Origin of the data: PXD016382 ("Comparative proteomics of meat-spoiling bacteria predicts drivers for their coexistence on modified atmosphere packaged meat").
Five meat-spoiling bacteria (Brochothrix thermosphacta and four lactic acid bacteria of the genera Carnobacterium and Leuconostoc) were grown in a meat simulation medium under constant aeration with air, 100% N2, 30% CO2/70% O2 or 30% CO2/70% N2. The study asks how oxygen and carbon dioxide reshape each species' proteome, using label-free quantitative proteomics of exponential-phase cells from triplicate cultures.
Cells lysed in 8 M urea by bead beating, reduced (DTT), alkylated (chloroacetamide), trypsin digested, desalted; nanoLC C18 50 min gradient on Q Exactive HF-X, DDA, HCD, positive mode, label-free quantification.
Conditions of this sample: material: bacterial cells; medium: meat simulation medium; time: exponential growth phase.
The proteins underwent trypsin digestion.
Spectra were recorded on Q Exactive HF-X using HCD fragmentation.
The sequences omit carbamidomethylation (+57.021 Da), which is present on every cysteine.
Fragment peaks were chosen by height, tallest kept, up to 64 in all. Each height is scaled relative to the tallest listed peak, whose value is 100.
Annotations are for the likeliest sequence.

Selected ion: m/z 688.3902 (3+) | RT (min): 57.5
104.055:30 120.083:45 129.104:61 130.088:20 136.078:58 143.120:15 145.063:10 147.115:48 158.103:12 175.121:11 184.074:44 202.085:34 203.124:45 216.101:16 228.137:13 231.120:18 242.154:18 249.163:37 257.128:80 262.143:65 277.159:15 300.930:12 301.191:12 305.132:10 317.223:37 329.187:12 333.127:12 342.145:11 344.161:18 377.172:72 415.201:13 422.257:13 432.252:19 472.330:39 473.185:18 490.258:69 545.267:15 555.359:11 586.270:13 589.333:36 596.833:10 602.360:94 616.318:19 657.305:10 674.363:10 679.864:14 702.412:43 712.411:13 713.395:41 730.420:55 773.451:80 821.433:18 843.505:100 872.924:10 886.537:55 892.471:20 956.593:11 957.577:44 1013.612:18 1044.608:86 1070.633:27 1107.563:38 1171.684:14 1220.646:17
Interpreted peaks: 120.083: F immonium | 129.104: y1-18 | 130.088: y1-17 | 136.078: Y immonium | 147.115: y1 | 216.101: internal-TGG | 228.137: internal-GGI | 249.163: a2 | 277.159: b2 | 317.223: y3 | 329.187: internal-TGGI | 422.257: y8^2 | 432.252: y4 | 602.360: y6 | 674.363: b6 | 712.411: y7-18 | 713.395: y7-17 | 730.420: y7 | 821.433: b7 | 843.505: y8 | 892.471: b8 | 956.593: y9 | 1013.612: y10 | 1070.633: y11 | 1107.563: b11 | 1171.684: y12 | 1220.646: b12
Peptide call: YLKGPDFATGGILQGLDGIK
Certainty: 99%
Elemental formula: C95H151N23O28
Theoretical neutral mass: 2062.1099 Da
Error: +18.8 ppm
Backbone bonds with an ion: 13 of 19
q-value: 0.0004
Protein match: DNA topoisomerase 4 subunit A (parC, A0AAW8RC34)
Organism: Carnobacterium divergens
Neutral mass: 2062.149 Da
Order not fixed by the main ion series: Y1-L2, K3-D6, G15-L16, G18-I19